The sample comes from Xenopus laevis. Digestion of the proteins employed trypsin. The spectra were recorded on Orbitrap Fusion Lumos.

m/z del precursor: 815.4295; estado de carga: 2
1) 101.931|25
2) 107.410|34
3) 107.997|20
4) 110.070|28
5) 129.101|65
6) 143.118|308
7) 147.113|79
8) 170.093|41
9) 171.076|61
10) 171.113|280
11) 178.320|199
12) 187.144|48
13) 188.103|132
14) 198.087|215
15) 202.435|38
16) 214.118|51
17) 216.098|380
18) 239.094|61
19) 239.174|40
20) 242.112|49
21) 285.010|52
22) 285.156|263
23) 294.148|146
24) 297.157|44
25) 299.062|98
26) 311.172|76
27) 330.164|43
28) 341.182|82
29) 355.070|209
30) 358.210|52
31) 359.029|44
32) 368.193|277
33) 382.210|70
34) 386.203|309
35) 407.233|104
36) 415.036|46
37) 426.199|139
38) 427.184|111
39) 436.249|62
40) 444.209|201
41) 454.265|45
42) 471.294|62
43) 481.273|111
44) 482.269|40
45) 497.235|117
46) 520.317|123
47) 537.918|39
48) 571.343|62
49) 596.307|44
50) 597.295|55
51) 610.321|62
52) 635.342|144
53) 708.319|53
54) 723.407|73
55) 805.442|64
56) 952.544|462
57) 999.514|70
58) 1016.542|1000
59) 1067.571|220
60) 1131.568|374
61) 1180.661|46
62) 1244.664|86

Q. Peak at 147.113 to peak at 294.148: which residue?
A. The gap is 147.035, which matches methionine (M) with oxidation, residue mass 147.035.

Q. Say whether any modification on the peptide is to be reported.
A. Reportable modification: yes; oxidation on M14.

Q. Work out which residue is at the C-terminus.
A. Lysine [K].

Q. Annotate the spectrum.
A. 147.113 (y1); 294.148 (y2); 407.233 (y3); 520.317 (y4); 635.342 (y5); 805.442 (y7); 1016.542 (y9); 1131.568 (y10); 1244.664 (y11); 171.113 (b2); 285.156 (b3); 386.203 (b4); 129.101 (y1-H2O); 571.343 (y5-CH4SO); 952.544 (y9-CH4SO); 999.514 (y9-NH3); 1067.571 (y10-CH4SO); 1180.661 (y11-CH4SO); 368.193 (b4-H2O); 481.273 (b5-H2O); 596.307 (b6-H2O); 597.295 (b6-NH3); 143.118 (a2); 358.210 (a4); 188.103 (NT-CO internal); 198.087 (NT-H2O internal); 214.118 (VN internal); 216.098 (NT internal); 330.164 (TLD internal); 382.210 (PNGI internal); 444.209 (NTLD internal); 497.235 (PNGID internal); 610.321 (PNGIDL internal)

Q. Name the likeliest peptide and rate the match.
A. AVNTLDPNGIDLLM[Oxidation]K
Conf.: 99%

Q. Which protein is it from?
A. Actin-related protein 2/3 complex subunit 5-B (arpc5-b, Q6DE18), residues 95 to 109.

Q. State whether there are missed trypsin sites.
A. Count: 0.